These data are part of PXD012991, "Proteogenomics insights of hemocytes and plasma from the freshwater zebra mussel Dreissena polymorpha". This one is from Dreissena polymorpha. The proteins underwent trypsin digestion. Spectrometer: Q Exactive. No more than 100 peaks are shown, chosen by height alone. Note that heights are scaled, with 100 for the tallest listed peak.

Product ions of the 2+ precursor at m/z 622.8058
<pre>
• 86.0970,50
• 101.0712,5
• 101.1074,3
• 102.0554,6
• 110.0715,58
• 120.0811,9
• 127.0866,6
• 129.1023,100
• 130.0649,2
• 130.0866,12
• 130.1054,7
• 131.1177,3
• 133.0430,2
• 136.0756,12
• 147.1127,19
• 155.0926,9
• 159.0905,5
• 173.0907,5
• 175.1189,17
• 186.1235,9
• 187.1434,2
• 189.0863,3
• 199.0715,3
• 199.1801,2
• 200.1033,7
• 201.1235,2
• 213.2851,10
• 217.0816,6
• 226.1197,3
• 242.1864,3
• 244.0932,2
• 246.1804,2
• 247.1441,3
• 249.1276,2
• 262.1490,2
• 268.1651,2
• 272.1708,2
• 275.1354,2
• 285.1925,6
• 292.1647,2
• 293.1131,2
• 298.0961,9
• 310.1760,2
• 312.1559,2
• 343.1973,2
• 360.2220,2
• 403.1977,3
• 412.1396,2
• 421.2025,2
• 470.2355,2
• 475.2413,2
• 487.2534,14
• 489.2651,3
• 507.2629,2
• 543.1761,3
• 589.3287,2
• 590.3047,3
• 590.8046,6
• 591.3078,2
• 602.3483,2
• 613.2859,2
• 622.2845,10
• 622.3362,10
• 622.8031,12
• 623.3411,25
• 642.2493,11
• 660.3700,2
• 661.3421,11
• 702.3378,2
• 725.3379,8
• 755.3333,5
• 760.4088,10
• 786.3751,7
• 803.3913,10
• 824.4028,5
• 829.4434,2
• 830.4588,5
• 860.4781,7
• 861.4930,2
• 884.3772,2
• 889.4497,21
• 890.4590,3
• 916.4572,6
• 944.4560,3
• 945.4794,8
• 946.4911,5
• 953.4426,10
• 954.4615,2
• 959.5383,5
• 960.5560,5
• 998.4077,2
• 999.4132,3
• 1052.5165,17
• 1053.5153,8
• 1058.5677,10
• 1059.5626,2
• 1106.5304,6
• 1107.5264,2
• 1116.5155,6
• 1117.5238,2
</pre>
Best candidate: KYEVAM(ox)ANFR
Probability correct: 85%
Close rivals: HC(cam)NMVLENVK at M+1 - 5%
The fragments do not clearly separate these candidates.
Mods: oxidation on M6; Intensity explained: 24%; Backbone bonds with an ion: 6 of 9; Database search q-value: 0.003; Order taken from the database: A5-M6, A7-F9
Assigned peaks (top candidate):
| m/z | ion |
|---|---|
| 175.12 | y1 +R |
| 507.26 | y4 +ANF |
| 725.34 | y6 +AM(ox) |
| 824.40 | y7 +V |
| 953.44 | y8 +E |
| 1116.52 | y9 +Y |
| 292.16 | b2 +KY |
| 421.20 | b3 +E |
| 590.30 | y5-64 |
| 661.34 | y6-64 |
| 760.41 | y7-64 |
| 889.45 | y8-64 |
| 1052.52 | y9-64 |
| 275.14 | b2-17 |
| 403.20 | b3-18 |
| 101.11 | a1 |
| 590.80 | parent-64^2 |
| 622.80 | parent^2 |
| 102.06 | imm(E) |
| 120.08 | imm(F) |
| 136.08 | imm(Y) |
| 591.31 | parent-64^2+i |
| 890.46 | y8-64+i |
| 1053.52 | y9-64+i |
| 1117.52 | y9+i |